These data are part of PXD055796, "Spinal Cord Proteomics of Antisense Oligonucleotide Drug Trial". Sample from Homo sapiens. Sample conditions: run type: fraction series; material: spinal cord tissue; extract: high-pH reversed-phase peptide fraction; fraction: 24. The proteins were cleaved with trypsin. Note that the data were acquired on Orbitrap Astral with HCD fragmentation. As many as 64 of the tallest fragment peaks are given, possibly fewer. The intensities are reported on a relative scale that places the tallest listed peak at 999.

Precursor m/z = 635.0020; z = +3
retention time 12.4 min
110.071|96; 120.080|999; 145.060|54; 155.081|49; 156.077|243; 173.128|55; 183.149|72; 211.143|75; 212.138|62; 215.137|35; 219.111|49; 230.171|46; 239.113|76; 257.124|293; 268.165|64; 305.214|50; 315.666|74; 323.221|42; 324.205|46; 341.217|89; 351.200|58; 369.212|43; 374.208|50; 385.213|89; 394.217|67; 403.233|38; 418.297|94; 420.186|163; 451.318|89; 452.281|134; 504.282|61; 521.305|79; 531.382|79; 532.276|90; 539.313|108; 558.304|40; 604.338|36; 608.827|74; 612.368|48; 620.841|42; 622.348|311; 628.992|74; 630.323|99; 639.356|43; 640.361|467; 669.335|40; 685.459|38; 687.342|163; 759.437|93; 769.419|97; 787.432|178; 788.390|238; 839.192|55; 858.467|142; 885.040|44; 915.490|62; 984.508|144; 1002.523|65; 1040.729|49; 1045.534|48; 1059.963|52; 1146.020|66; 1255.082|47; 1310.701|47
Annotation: immonium H (110.071); immonium F (120.080); internal-GS (145.060); internal-GP (155.081); y1 (156.077); internal-PL-CO (183.149); internal-PL (211.143); internal-IT (215.137); internal-FA (219.111); y2-H2O (239.113); y2 (257.124); internal-GPL (268.165); whole tag (305.214); y5 2+ (315.666); internal-ITGP (369.212); internal-PLY (374.208); y3 (420.186); b1 (452.281); b2-H2O (521.305); b2 (539.313); a3 (612.368); b3-H2O (622.348); p-H2O 3+ (628.992); y5 (630.323); b3 (640.361); y6-H2O (669.335); y6 (687.342); a4 (759.437); b4-H2O (769.419); b4 (787.432); y7 (788.390); b5 (858.467); b6 (915.490); b7-H2O (984.508); b7 (1002.523); y10 (1045.534)
Candidate: (tmtpro)-FSTFAGSITGPLYTH (99%)
Monoisotopic mass: 1901.9848 Da | Error: -0.3 ppm | Matched intensity: 76% | Species: Homo sapiens